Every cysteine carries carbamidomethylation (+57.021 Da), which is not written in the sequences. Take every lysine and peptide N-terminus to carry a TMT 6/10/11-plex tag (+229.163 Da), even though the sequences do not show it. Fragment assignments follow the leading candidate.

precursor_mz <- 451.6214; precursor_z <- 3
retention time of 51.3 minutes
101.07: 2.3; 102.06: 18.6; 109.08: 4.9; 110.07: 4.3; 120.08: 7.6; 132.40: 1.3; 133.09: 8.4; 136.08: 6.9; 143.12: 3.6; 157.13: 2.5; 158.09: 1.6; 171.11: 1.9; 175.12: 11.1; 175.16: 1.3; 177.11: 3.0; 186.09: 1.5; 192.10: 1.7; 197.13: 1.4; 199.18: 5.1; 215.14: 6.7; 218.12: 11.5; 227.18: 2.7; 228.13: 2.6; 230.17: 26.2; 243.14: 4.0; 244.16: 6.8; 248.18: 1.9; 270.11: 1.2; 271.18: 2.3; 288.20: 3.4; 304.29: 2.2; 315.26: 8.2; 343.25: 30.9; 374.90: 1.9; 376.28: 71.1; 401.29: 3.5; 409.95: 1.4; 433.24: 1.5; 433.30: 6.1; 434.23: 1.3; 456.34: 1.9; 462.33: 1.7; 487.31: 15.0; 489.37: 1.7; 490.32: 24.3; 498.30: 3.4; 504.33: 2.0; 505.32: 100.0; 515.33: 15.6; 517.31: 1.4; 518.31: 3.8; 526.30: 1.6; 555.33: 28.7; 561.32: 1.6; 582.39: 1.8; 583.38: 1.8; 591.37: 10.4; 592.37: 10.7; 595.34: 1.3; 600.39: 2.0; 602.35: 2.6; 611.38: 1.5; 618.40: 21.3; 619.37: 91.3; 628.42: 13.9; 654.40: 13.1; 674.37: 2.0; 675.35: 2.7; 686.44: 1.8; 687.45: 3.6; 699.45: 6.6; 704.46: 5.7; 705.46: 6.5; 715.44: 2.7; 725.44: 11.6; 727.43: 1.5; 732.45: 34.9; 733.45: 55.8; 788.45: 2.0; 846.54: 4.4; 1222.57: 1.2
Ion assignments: y1 at 175.12; y2 at 288.20; y3 at 401.29; y4 at 515.33; y5 at 628.42; y6 at 699.45; b1 at 343.25; b3 at 555.33; b4 at 654.40; b5 at 725.44; y1-NH3 at 158.09; y2-NH3 at 271.18; y4-NH3 at 498.30; y5-NH3 at 611.38; a1 at 315.26; whole tag at 230.17
Plausible peptides: {"LPDVALNLLR": 0.99}
Mods: only the fixed ones | Chemical formula: C59[13C]4H110N15[15N]O16 | Precursor mass error: +2.5 ppm | Matched intensity: 23% | Backbone bonds with an ion: 8 of 9 | Protein: Myb-binding protein 1A (Mybbp1a, O35821) | Residues: 262-271

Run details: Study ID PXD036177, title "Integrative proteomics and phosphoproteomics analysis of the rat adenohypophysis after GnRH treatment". The sample derives from Rattus norvegicus. Protease used: trypsin. The instrument in this experiment was Q Exactive HF; ions were fragmented by HCD.